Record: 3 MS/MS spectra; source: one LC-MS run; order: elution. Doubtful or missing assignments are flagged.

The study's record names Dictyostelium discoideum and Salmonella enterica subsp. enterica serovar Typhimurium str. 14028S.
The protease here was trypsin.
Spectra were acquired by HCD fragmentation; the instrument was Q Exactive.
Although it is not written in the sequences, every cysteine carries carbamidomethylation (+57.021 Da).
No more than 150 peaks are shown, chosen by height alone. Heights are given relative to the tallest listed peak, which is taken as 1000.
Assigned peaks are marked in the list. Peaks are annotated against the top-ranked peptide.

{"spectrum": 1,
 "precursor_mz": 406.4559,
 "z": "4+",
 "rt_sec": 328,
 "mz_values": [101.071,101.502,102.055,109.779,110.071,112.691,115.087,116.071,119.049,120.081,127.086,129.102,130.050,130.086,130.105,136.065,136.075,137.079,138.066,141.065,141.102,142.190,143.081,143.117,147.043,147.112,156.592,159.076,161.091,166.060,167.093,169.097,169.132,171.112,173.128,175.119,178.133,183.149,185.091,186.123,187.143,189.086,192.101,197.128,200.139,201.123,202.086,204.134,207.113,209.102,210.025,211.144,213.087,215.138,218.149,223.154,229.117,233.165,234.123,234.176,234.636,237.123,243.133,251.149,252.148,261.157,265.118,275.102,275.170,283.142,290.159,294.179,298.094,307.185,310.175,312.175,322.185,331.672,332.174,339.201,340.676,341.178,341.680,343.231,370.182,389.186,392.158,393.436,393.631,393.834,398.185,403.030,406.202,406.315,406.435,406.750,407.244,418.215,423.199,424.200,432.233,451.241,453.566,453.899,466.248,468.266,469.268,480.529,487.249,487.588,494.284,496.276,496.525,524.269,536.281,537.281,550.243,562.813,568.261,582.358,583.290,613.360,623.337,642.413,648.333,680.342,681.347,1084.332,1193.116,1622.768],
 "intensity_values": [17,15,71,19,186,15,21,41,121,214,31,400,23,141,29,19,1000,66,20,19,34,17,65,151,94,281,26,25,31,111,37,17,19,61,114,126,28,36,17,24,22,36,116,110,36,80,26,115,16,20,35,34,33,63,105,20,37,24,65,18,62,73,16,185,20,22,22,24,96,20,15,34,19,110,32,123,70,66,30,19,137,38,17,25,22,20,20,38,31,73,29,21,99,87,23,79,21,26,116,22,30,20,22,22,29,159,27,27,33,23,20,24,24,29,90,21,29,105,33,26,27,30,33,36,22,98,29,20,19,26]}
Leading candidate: no reliable match
Precursor neutral mass: 1621.794 Da

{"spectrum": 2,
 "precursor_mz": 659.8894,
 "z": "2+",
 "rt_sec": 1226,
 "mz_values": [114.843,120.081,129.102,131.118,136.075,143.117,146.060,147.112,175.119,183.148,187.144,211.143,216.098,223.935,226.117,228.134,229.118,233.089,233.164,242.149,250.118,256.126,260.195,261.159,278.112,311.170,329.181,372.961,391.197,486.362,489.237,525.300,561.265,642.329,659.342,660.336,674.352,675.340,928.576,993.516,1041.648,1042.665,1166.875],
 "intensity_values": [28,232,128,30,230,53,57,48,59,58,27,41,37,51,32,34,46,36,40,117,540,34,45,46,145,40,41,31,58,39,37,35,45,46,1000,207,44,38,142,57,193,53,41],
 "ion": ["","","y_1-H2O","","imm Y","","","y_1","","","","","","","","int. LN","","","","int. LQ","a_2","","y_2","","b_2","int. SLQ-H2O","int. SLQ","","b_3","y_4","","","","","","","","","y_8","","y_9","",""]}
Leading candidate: NYLNSLQLLLK [0.75]; alternatively something else [0.25]
Precursor neutral mass: 1317.764 Da

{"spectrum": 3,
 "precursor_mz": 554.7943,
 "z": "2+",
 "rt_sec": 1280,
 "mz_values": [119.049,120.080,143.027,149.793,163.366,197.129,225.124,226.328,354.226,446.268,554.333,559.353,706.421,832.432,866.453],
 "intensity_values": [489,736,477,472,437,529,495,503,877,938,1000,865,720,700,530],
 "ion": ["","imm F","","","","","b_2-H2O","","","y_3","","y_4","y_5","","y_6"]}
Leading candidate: ELCFLWLK [0.80]; alternatively something else [0.20]
Precursor neutral mass: 1107.574 Da